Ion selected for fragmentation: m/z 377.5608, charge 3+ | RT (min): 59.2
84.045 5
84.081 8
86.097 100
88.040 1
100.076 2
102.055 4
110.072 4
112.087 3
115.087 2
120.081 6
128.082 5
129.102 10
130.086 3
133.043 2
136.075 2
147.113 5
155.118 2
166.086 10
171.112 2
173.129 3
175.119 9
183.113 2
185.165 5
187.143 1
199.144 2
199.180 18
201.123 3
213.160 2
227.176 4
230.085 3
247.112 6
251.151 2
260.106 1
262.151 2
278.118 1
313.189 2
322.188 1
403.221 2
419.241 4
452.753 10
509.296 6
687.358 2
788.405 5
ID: LLVTERPFR (almost certain)
Elemental formula: C52H87N15O13
Theoretical neutral mass: 1129.6608 Da
Backbone bonds with an ion: 6 of 8
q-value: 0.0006
Order taken from the database: T4-R6
Ions assigned: 175.119 is y1 | 322.188 is y2 | 419.241 is y3 | 403.221 is y6(2+) | 452.753 is y7(2+) | 509.296 is y8(2+) | 227.176 is b2 | 687.358 is y5-NH3 | 788.405 is y6-NH3 | 199.180 is a2 | 173.129 is int VT-CO | 183.113 is int VT-H2O | 185.165 is int LV-CO | 201.123 is int VT | 213.160 is int LV | 84.045 is imm E-H2O | 86.097 is imm L/I | 102.055 is imm E | 112.087 is imm R-NH3 | 120.081 is imm F

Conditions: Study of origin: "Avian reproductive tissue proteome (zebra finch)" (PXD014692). Species sampled: Taeniopygia guttata. Experimental condition: run type: fraction series; extract: RIPA buffer protein extract, SDS-PAGE in-gel tryptic digest. Proteins were subjected to digestion with trypsin. The mass spectrometer used was Q Exactive, with HCD as the fragmentation method.